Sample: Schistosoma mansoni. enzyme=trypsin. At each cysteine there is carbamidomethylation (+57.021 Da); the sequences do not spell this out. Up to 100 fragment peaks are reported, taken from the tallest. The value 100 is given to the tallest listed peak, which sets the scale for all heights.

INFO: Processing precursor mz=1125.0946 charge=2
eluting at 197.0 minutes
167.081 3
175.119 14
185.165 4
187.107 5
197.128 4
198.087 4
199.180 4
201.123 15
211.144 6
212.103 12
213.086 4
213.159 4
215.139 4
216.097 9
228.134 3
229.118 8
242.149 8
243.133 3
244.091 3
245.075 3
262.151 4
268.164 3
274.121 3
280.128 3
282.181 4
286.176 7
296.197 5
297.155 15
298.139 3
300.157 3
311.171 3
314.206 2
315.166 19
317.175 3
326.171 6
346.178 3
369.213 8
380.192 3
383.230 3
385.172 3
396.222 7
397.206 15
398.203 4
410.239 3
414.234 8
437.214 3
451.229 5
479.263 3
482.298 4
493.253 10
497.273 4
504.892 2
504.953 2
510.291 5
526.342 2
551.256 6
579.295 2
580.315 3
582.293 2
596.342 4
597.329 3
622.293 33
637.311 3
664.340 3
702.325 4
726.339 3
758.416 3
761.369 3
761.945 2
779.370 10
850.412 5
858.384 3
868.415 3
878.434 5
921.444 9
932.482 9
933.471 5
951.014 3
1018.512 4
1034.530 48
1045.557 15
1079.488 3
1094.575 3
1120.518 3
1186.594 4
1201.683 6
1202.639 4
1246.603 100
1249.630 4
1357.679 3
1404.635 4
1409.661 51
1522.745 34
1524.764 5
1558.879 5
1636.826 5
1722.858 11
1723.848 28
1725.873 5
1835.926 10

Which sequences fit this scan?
{"QSVVISLLYPDIAIDEFGNR": "99%"}

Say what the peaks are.
175.12,y1
185.17,internal VI-CO
187.11,internal SV
198.09,b2-H2O
201.12,internal IS
213.09,internal PD
213.16,internal VI
216.10,b2
229.12,internal DI
245.08,internal DE
268.16,internal SVV-H2O
286.18,internal SVV
296.20,internal ISL-H2O
297.16,b3-H2O
298.14,b3-NH3
300.16,internal DIA
314.21,internal ISL
315.17,b3
326.17,internal PDI
346.18,y3
396.22,b4-H2O
397.21,b4-NH3
414.23,b4
493.25,y4
510.29,b5-NH3
596.34,b6-H2O
597.33,b6-NH3
622.29,y5
850.41,y7
921.44,y8
1034.53,y9
1246.60,y11
1409.66,y12
1522.75,y13
1722.86,y15
1835.93,y16

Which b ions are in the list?
b2, b3 and b4.

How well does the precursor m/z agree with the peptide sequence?
With a calculated m/z of 1125.0943, the error comes to +0.3 ppm.

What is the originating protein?
Cathepsin C (Q26563), residues 54 to 73; it is shared, with other genes numbering 1.